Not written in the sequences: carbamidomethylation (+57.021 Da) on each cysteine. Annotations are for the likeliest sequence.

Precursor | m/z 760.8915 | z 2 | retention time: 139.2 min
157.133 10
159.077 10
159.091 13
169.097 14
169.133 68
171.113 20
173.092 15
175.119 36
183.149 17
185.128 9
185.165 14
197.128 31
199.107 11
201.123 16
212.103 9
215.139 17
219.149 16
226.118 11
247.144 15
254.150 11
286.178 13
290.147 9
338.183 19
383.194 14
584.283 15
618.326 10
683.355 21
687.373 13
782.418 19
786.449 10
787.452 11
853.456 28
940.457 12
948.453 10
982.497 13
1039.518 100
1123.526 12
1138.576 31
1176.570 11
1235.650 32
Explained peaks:
y9+	1039.52
PV-CO internal	169.13
y1+	175.12
y11+	1235.65
y10+	1138.58
PV internal	197.13
y7+	853.46
y5+	683.36
GL internal	171.11
y6+	782.42
VF-CO internal	219.15
VF internal	247.14
y4+	584.28
b4+	383.19
y8+	982.50
PVG internal	254.15
y11++	618.33
y2+	290.15
First choice: N(deam)GLPVGEAVVFFDR
Posterior probability: 95%
Lower-ranked matches: -
Elemental formula: C70H105N17O21
Precursor error: +0.9 ppm
Explained intensity: 64%
Backbone bonds with an ion: 10 of 13
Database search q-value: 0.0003
Protein: L-threonine aldolase (ltaA, Q1LQ81)
Neutral mass: 1519.768 Da

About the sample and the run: The sample material stems from Cupriavidus metallidurans CH34. Conditions of this sample: medium: Tris-buffered mineral salt medium with sodium gluconate. Proteins were subjected to digestion with trypsin. The spectra come from Orbitrap Exploris 480, and fragmentation was by HCD.